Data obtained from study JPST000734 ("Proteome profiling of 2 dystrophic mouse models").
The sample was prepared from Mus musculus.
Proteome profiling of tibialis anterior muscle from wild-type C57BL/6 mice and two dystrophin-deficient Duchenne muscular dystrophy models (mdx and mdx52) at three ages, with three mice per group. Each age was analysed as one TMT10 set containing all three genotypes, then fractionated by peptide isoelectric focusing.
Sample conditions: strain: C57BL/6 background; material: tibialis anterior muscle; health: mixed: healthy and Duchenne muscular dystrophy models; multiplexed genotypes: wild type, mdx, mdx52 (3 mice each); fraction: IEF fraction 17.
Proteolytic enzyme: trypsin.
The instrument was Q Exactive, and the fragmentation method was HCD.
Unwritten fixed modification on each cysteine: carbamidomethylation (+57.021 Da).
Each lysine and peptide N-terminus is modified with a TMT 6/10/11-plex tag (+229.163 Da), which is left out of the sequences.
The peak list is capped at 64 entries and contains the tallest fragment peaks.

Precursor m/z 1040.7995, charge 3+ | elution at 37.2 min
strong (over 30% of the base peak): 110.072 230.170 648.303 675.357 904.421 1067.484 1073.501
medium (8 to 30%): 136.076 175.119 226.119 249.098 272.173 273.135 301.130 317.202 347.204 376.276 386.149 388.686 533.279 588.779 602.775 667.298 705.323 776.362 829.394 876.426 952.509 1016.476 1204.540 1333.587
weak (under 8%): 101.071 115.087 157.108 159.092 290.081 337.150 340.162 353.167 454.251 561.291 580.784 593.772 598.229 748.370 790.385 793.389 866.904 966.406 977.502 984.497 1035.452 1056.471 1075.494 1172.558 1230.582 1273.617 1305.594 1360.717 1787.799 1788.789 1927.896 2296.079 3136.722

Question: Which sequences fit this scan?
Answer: {"SSEDGAQYHEPQCETVGPEDAAWATR": 0.99}

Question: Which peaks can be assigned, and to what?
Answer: Q immonium at 101.071 | H immonium at 110.072 | Y immonium at 136.076 | y1-H2O at 157.108 | W immonium at 159.092 | y1 at 175.119 | internal-PQ at 226.119 | intact tag at 230.170 | internal-YH-CO at 273.135 | internal-CE at 290.081 | internal-YH at 301.130 | b1 at 317.202 | y3 at 347.204 | internal-PQC at 386.149 | b3 at 533.279 | b9-H2O++ at 593.772 | b9++ at 602.775 | b4 at 648.303 | b10++ at 667.298 | y6 at 675.357 | b5 at 705.323 | a6 at 748.370 | b6 at 776.362 | y7 at 790.385 | a7 at 876.426 | b7 at 904.421 | b15-NH3++ at 966.406 | y9 at 1016.476 | y10-NH3 at 1056.471 | b8 at 1067.484 | y10 at 1073.501 | b9 at 1204.540 | y12 at 1273.617 | a10 at 1305.594 | b10 at 1333.587 | y16 at 1787.799 | y16 isotope at 1788.789

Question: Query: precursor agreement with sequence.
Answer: A theoretical m/z of 1040.7983 puts the error at +1.2 ppm.

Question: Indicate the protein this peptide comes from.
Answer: Putative homeodomain transcription factor 2 (Phtf2, A0A0R4J1Q1), residues 250 to 275.

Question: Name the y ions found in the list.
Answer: y1, y3, y6, y7, y9, y10, y12 and y16.